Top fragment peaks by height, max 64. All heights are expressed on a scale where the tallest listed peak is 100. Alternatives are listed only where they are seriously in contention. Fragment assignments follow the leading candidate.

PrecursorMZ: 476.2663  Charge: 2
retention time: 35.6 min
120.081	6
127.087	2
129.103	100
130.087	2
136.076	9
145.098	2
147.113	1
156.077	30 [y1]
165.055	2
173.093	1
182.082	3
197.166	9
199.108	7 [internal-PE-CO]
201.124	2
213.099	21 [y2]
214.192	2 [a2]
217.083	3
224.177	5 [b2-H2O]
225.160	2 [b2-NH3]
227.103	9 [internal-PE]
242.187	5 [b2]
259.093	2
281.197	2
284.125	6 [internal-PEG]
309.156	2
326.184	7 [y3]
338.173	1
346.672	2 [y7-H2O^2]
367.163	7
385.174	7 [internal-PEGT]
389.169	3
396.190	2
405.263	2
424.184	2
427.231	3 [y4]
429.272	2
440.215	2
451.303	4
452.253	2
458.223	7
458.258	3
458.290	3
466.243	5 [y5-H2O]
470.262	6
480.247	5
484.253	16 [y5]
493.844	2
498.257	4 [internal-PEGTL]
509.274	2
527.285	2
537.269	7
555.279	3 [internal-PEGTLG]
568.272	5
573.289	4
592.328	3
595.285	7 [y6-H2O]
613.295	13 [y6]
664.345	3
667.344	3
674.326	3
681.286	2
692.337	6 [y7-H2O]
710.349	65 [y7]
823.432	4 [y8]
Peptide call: KLPEGTLGH (99%)
Calculated monoisotopic mass: 950.5185 Da; Backbone bonds with an ion: 8 of 8; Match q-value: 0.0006; Measured neutral mass: 950.518 Da; Residues whose order the peaks leave open: none

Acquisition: organism=Homo sapiens. The sample: material: lung tumor tissue; clinical group: non-small cell lung carcinoma; extract: MHC class I immunoprecipitation (W6/32), eluted peptides. Measurement was carried out with no protease digestion. Spectra were acquired on orbitrap.